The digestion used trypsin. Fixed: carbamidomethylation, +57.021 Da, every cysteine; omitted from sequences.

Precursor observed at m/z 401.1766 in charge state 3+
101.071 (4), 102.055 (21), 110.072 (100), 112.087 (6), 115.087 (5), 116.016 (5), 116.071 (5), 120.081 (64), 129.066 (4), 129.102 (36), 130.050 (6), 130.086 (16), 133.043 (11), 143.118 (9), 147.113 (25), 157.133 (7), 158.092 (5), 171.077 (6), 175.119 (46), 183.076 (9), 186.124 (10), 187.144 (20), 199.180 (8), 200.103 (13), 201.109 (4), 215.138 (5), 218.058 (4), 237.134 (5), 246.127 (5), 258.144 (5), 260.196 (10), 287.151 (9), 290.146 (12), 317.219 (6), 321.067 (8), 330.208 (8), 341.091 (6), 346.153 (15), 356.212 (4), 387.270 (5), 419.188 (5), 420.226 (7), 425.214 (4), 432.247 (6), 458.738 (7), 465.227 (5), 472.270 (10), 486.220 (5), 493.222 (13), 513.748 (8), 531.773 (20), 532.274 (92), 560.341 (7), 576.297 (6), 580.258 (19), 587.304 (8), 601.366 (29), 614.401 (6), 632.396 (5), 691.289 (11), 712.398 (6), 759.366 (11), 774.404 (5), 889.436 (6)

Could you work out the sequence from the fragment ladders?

Precursor record: m/z 401.1766 | charge 3+ | neutral mass 1200.508 Da.

y series | from C-terminus | start H2O + H+ (19.018):
y1 147.113: +128.095 = K
y2 260.196: +113.083 = L/I
y3 420.226: +160.030 = C(+57.02)
y4 580.258: +160.032 = C(+57.02)
Gap between the last y ion and the whole peptide (MH+): 621.26 = an unresolved gap

b series, read from the N-terminus, beginning at a proton (1.007):
b2 186.124: +185.117 = maybe G + K; order not shown
b3 346.153: +160.029 = C(+57.02)
b4 493.222: +147.069 = F

b 493.222 plus y 580.258 differs from the neutral mass plus two protons by 129.04 = E

That gives <185.117>CFECCLK; these steps do not settle the rest. L = Leu or Ile.

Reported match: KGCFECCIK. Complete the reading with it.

185.117: KG, 185.116 by calculation
Total: 1200.509 Da calculated, 1200.508 Da from the precursor.

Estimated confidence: very strong, 99%
What each peak is: {"102.055": "immonium E", "120.081": "immonium F", "129.102": "y1-H2O", "130.086": "y1-NH3", "133.043": "immonium C(cam)", "147.113": "y1", "186.124": "b2", "260.196": "y2", "346.153": "b3", "420.226": "y3", "465.227": "a4", "493.222": "b4", "580.258": "y4", "691.289": "y5-H2O"}